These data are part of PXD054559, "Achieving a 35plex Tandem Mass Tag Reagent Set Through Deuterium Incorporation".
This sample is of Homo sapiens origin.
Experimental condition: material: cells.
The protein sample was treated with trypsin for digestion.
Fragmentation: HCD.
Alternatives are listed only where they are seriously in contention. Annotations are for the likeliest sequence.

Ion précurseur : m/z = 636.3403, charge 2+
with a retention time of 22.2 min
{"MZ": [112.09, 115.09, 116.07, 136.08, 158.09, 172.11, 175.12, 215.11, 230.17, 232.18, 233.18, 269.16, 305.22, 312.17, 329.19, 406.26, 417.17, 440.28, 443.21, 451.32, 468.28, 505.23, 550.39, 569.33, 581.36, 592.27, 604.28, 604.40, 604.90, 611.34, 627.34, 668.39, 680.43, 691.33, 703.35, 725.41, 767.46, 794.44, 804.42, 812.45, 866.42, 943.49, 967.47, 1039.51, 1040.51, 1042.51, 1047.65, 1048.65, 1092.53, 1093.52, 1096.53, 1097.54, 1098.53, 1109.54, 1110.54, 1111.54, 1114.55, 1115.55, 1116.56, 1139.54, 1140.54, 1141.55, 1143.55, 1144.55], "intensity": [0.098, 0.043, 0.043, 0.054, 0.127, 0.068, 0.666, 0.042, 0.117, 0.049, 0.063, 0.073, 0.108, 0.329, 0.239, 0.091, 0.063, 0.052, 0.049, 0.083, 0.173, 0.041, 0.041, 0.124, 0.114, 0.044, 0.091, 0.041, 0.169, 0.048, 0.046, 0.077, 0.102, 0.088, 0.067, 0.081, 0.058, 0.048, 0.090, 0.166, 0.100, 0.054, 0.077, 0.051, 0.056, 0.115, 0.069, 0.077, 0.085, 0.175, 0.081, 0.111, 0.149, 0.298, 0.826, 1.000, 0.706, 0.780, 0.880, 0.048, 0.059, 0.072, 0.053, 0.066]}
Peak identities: 112.09 -> R-NH3 immonium, 136.08 -> Y immonium, 158.09 -> y1-NH3+, 175.12 -> y1+, 215.11 -> y2-NH3+, 305.22 -> cleaved tag, 312.17 -> y3-NH3+, 329.19 -> y3+, 406.26 -> b1+, 443.21 -> y4-NH3+, 569.33 -> b2+, 604.28 -> y6+, 627.34 -> parent-H2O++, 668.39 -> b3+, 703.35 -> y7+, 725.41 -> b4+, 794.44 -> b5-H2O+, 812.45 -> b5+, 866.42 -> y8+, 943.49 -> b6+
Likeliest peptide: (tmtpro)-TYVGSMPGR 99%
Mods: a TMTpro tag on the N-terminus
Theoretical neutral mass: 1270.6664 Da
Precursor error: -0.3 ppm
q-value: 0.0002
Protein: Lon protease homolog 2, peroxisomal (LONP2, Q86WA8)
Species: Homo sapiens
Precursor neutral mass: 1270.666 Da
Probably mixed in: (tmtpro)-YIVSASGDR (2+, m/z 636.35): 505.23 -> y5+, 581.36 -> b2+, 592.27 -> y6+, 680.43 -> b3+, 691.33 -> y7+, 767.46 -> b4+, 804.42 -> y8+